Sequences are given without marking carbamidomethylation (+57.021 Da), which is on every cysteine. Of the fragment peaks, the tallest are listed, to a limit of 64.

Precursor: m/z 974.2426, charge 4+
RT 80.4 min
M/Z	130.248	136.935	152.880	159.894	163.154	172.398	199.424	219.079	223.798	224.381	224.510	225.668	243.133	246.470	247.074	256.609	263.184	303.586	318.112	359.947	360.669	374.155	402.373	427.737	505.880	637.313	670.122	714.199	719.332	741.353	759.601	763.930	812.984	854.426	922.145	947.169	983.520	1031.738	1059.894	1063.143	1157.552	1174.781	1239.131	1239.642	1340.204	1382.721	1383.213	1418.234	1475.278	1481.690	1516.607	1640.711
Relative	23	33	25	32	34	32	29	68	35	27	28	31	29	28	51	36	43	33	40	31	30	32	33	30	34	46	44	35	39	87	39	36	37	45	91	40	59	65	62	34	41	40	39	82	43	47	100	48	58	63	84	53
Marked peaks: 719.332 (y6), 1481.690 (y13), 741.353 (y13^2), 1239.131 (y22^2), 1382.721 (y25^2 +SSL), 922.145 (y25^3), 1418.234 (y26^2 +A), 983.520 (y27^3 +L), 247.074 (b2 +DM), 318.112 (b3 +A), 219.079 (a2), 1239.642 (y22^2+i), 1383.213 (y25^2+i)
Suggested sequence: DMATGEIEVLASSLTIINRADVLPLDSNHVNTEEAR
Conf.: tentative
Precursor neutral mass: 3892.941 Da

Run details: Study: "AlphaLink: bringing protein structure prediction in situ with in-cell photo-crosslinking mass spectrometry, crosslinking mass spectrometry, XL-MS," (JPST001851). Organism(s): Escherichia coli. The protein sample was treated with trypsin for digestion. These spectra were measured on Orbitrap Fusion Lumos.